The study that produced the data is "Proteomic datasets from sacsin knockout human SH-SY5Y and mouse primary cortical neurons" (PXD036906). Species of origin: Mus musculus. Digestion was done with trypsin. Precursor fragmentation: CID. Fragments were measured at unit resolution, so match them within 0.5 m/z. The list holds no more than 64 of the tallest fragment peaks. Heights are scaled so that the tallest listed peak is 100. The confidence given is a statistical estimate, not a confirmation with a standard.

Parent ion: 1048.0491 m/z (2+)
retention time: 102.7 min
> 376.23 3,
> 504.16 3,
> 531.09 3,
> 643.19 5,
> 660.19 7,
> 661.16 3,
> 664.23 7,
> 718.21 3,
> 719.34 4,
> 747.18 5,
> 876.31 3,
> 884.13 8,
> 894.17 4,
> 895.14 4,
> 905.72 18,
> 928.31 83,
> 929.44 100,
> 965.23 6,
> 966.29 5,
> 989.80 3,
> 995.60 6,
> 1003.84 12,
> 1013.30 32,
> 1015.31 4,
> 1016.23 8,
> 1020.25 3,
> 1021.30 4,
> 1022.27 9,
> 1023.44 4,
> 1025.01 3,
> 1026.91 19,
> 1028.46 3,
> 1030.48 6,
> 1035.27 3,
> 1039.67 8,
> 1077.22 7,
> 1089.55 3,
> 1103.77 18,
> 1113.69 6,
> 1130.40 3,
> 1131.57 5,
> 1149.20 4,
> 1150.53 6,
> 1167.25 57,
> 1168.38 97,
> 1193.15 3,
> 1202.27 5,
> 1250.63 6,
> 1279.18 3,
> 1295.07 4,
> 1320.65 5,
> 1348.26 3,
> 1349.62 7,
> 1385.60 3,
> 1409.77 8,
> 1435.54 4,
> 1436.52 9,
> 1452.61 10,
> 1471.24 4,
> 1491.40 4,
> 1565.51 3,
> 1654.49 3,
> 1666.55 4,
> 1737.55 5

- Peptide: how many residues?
  Length: 17 residues.

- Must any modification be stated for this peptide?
  Yes, modified as follows: a TMT 6/10/11-plex tag on the N-terminus.

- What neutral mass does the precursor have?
  2094.084 Da = 2 × (m/z − 1.00728).

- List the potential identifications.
  (+229.16)-EATESFASDPILYRPVA (prob. 99%)

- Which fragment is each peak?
  531.09  b3
660.19  b4
661.16  b4 13C
718.21  y6
719.34  a5
747.18  b5
876.31  b6-H2O
894.17  b6
905.72  b14²⁺
928.31  y8
965.23  b7
1003.84  b16²⁺
1130.40  y10
1149.20  b9-H2O
1167.25  b9
1435.54  y13

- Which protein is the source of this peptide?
  Pyruvate kinase PKM (Pkm, P52480), residues 93 to 109.

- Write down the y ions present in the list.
  y6, y8, y10 and y13.

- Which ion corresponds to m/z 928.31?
  For m/z 928.31, the assignment is y8: the last 8 residues (PILYRPVA), charge 1+.

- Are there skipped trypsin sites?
  None.